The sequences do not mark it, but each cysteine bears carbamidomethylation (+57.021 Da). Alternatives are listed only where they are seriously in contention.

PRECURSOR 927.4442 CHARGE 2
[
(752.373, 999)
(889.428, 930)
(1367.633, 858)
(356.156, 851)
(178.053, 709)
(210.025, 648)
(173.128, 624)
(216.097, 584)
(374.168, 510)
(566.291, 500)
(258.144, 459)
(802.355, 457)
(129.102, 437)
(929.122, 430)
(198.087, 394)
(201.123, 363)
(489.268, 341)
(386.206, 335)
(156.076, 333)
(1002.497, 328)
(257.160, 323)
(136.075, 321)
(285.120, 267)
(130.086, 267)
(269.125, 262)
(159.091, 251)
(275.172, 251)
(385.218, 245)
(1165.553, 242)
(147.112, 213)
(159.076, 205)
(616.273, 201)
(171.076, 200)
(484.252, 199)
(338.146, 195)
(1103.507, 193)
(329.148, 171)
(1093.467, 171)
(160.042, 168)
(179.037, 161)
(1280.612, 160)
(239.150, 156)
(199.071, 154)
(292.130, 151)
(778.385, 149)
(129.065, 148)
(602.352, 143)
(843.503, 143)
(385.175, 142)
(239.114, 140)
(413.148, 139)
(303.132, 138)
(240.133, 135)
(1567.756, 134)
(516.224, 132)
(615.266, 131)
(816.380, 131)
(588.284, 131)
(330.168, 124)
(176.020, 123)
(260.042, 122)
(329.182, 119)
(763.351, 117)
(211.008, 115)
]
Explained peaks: 147.11 (y1 +K), 275.17 (y2 +Q), 566.29 (y4 +YQ), 752.37 (y5 +W), 889.43 (y6 +H), 1002.50 (y7 +L), 1280.61 (y9 +DY), 1367.63 (y10 +S), 1567.76 (y12 +SI), 159.08 (b2 +AS), 374.17 (b4 +QS), 129.10 (y1-H2O), 130.09 (y1-NH3), 257.16 (y2-H2O), 258.14 (y2-NH3), 385.22 (y3-H2O), 386.21 (y3-NH3), 269.13 (b3-H2O), 356.16 (b4-H2O), 173.13 (int(SI-CO)), 198.09 (int(SQ-H2O)), 201.12 (int(SI)), 216.10 (int(SQ)), 285.12 (int(SQS-H2O)), 292.13 (int(YQ)), 303.13 (int(SQS)), 329.18 (int(QSI)), 615.27 (int(HWYQ)), 136.08 (immonium Y), 159.09 (immonium W)
Rank 1: ASQSISDYLHWYQQK (very high, 99%)
Modifications: none; Elemental formula: C84H120N22O26; Calculated mass: 1852.8744 Da; Precursor error: -0.3 ppm

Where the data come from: The sample material stems from Mus musculus. The study examines how loss of the IQ-motif protein IQCN causes sperm head defects and fertilization failure. Calmodulin was immunoprecipitated from testes of wild-type and Iqcn knockout mice (two per group) and co-precipitated proteins were quantified label-free by LC-MS to find calmodulin-binding proteins altered by IQCN loss. Recorded for this sample: strain: C57BL/6J; material: testis; time: 8 weeks of age; extract: calmodulin immunoprecipitation eluate. Enzyme: trypsin. The spectra were recorded on Q Exactive HF. Where isotope peaks gave a fragment's charge, it was converted to its singly charged m/z.